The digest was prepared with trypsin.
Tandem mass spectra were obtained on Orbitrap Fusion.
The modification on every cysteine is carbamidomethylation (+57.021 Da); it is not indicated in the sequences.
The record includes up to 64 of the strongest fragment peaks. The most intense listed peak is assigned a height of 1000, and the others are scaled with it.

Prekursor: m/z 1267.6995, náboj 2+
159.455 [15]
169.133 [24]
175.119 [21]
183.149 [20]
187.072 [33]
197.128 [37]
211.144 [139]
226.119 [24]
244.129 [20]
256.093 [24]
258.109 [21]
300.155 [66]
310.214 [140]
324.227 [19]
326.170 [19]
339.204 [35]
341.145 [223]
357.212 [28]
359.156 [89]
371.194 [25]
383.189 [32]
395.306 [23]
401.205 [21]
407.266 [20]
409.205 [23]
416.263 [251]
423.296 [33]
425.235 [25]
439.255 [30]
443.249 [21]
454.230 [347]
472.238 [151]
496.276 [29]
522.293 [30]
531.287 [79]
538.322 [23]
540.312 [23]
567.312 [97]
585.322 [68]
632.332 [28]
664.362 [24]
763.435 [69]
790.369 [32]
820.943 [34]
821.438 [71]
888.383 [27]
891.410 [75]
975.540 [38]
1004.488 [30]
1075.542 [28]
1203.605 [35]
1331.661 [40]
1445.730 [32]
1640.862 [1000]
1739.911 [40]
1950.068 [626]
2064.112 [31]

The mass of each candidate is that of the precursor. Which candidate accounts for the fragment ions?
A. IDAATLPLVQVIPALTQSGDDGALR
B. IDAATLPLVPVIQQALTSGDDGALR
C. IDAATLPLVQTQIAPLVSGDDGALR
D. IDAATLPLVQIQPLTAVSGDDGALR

B.

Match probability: 0.99
Peak identities: 175.119: y(1) | 416.263: y(4) | 531.287: y(5) | 790.369: y(8) | 891.410: y(9) | 1004.488: y(10) | 1075.542: y(11) | 1203.605: y(12) | 1331.661: y(13) | 1640.862: y(16) | 820.943: y(16)(2+) | 1739.911: y(17) | 1950.068: y(19) | 975.540: y(19)(2+) | 300.155: b(3) | 371.194: b(4) | 472.238: b(5) | 585.322: b(6) | 454.230: b(5)-H2O | 567.312: b(6)-H2O | 664.362: b(7)-H2O | 169.133: internal VP-CO | 183.149: internal LP-CO | 187.072: internal DA | 197.128: internal VP | 211.144: internal LP | 226.119: internal AAT-H2O | 244.129: internal AAT | 258.109: internal DAA | 310.214: internal PLV | 324.227: internal LPL | 357.212: internal AATL | 359.156: internal DAAT | 407.266: internal PLVP | 423.296: internal LPLV